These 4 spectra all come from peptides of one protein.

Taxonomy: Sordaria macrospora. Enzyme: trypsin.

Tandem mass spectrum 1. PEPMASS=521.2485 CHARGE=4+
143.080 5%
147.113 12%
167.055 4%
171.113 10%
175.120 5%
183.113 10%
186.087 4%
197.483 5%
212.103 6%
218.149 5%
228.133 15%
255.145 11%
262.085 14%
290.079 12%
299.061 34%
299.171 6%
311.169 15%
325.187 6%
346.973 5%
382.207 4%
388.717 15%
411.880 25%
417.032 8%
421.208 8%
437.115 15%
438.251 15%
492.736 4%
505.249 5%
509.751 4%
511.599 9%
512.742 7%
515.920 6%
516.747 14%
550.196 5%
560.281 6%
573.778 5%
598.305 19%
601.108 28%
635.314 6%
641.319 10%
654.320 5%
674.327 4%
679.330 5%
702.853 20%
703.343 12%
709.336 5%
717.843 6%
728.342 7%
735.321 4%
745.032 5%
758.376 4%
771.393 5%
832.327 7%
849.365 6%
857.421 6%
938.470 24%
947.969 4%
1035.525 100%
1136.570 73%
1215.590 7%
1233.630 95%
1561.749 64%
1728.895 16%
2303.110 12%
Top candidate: C[Carbamidomethyl]EM[Oxidation]IKGNPTC[Carbamidomethyl]VGGRPHRP - high
Labelled peaks:
| m/z | ion |
|---|---|
| 212.10 | internal-NP |
| 255.15 | y2-NH3 |
| 262.09 | a2 |
| 290.08 | b2 |
| 388.72 | y7²⁺ |
| 411.88 | y11³⁺ |
| 437.12 | b3 |
| 438.25 | y8²⁺ |
| 505.25 | p-CH4SO⁴⁺ |
| 509.75 | y9-NH3²⁺ |
| 511.60 | y14³⁺ |
| 516.75 | p-H2O⁴⁺ |
| 550.20 | b4 |
| 560.28 | y10-NH3²⁺ |
| 598.31 | y16³⁺ |
| 641.32 | y17³⁺ |
| 702.85 | y13²⁺ |
| 735.32 | b6 |
| 758.38 | y14-NH3²⁺ |
| 832.33 | b7-NH3 |
| 849.37 | b7 |
| 1035.53 | y9 |
| 1136.57 | y10 |
| 1233.63 | y11 |
| 1728.90 | y16-CH4SO |

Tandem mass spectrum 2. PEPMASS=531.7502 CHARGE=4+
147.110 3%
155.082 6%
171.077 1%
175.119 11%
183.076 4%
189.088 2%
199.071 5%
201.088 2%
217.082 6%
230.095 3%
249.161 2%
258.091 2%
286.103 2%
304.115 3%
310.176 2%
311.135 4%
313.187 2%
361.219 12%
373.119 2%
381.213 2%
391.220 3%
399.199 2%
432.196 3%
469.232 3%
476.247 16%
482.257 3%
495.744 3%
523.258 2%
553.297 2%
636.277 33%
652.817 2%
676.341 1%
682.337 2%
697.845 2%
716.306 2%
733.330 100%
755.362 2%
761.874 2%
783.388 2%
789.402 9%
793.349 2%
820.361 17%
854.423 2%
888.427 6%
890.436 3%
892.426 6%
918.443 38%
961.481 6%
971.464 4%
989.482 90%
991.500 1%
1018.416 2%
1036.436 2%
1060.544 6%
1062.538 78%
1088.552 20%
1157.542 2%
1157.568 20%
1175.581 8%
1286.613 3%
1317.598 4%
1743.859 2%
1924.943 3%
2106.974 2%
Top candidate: PHRPETAEAVSESPC[Carbamidomethyl]DSVR - high
Labelled peaks:
| m/z | ion |
|---|---|
| 175.12 | y1 |
| 183.08 | internal-AE-H2O |
| 189.09 | internal-SE-CO |
| 199.07 | internal-SE-H2O |
| 201.09 | internal-AE |
| 217.08 | internal-SE |
| 230.10 | internal-PC[Carbamidomethyl]-CO |
| 258.09 | internal-PC[Carbamidomethyl] |
| 286.10 | internal-SES-H2O |
| 304.12 | internal-SES |
| 361.22 | y3 |
| 373.12 | internal-PC[Carbamidomethyl]D |
| 391.22 | b3 |
| 476.25 | y4 |
| 636.28 | y5 |
| 652.82 | b12²⁺ |
| 716.31 | y6-NH3 |
| 733.33 | y6 |
| 789.40 | b7 |
| 820.36 | y7 |
| 918.44 | b8 |
| 961.48 | a9 |
| 971.46 | b9-H2O |
| 989.48 | b9 |
| 1036.44 | y9 |
| 1088.55 | b10 |
| 1157.57 | b11-H2O |
| 1175.58 | b11 |
| 1286.61 | b12-H2O |

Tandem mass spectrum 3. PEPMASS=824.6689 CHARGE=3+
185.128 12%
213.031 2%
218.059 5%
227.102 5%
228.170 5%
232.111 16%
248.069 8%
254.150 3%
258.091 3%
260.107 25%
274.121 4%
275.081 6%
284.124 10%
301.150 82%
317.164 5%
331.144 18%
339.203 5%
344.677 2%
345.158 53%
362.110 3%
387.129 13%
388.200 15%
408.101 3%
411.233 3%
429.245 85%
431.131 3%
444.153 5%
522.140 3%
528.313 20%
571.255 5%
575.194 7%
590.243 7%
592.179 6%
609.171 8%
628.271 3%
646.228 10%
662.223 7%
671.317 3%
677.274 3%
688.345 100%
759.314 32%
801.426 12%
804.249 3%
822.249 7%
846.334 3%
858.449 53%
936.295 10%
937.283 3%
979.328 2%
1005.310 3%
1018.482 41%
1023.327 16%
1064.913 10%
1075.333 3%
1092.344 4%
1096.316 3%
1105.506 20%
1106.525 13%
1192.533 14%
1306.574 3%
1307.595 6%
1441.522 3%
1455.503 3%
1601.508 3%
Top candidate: AIC[Carbamidomethyl]PEGMSC[Carbamidomethyl]C[Carbamidomethyl]NSSC[Carbamidomethyl]GIC[Carbamidomethyl]VKPGGA - high
Labelled peaks:
| m/z | ion |
|---|---|
| 185.13 | b2 |
| 218.06 | internal-C[Carbamidomethyl]G |
| 227.10 | internal-PE |
| 228.17 | internal-VK |
| 232.11 | internal-C[Carbamidomethyl]V-CO |
| 248.07 | internal-SC[Carbamidomethyl] |
| 258.09 | internal-C[Carbamidomethyl]P |
| 260.11 | internal-C[Carbamidomethyl]V |
| 274.12 | internal-IC[Carbamidomethyl] |
| 275.08 | internal-C[Carbamidomethyl]N |
| 284.12 | internal-PEG |
| 301.15 | y4 |
| 317.16 | a3 |
| 331.14 | internal-C[Carbamidomethyl]GI |
| 344.68 | y7²⁺ |
| 345.16 | b3 |
| 362.11 | internal-C[Carbamidomethyl]NS |
| 388.20 | internal-C[Carbamidomethyl]VK |
| 408.10 | internal-SC[Carbamidomethyl]C[Carbamidomethyl] |
| 429.25 | y5 |
| 444.15 | internal-C[Carbamidomethyl]PEG |
| 522.14 | internal-SC[Carbamidomethyl]C[Carbamidomethyl]N |
| 528.31 | y6 |
| 571.26 | b5 |
| 628.27 | b6 |
| 662.22 | internal-PEGMSC[Carbamidomethyl] |
| 671.32 | y7-NH3 |
| 688.35 | y7 |
| 759.31 | b7 |
| 801.43 | y8 |
| 846.33 | b8 |
| 858.45 | y9 |
| 1018.48 | y10 |
| 1105.51 | y11 |
| 1192.53 | y12 |
| 1306.57 | y13 |

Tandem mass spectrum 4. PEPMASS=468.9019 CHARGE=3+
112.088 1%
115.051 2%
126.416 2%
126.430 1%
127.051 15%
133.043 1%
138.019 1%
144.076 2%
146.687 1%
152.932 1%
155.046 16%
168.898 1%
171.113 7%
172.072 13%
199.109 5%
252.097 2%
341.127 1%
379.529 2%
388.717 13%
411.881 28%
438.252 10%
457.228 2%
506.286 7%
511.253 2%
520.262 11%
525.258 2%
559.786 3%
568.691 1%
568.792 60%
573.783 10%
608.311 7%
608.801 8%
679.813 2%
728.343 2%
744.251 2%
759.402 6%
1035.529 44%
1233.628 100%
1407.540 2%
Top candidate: GNPTC[Carbamidomethyl]VGGRPHRP - high
Labelled peaks:
| m/z | ion |
|---|---|
| 112.09 | immonium R-NH3 |
| 115.05 | internal-GG |
| 133.04 | immonium C(cam) |
| 144.08 | a2 |
| 155.05 | b2-NH3 |
| 171.11 | internal-PT-CO |
| 172.07 | b2 |
| 199.11 | internal-PT |
| 252.10 | b3-NH3 |
| 379.53 | y10³⁺ |
| 388.72 | y7²⁺ |
| 411.88 | y11³⁺ |
| 438.25 | y8²⁺ |
| 506.29 | y4 |
| 559.79 | y10-H2O²⁺ |
| 568.79 | y10²⁺ |
| 608.31 | y11-H2O²⁺ |
| 608.80 | y11-NH3²⁺ |
| 759.40 | y7-NH3 |
| 1035.53 | y9 |
| 1233.63 | y11 |

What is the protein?
Uncharacterized protein (SMACR_01548, A0A8S9A1K7).

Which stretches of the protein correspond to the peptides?
CEMIKGNPTCVGGRPHRP (37-54), GNPTCVGGRPHRP (42-54), PHRPETAEAVSESPCDSVR (51-69), AICPEGMSCCNSSCGICVKPGGA (201-223).

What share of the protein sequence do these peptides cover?
That is 56 of 240 residues, so 23%.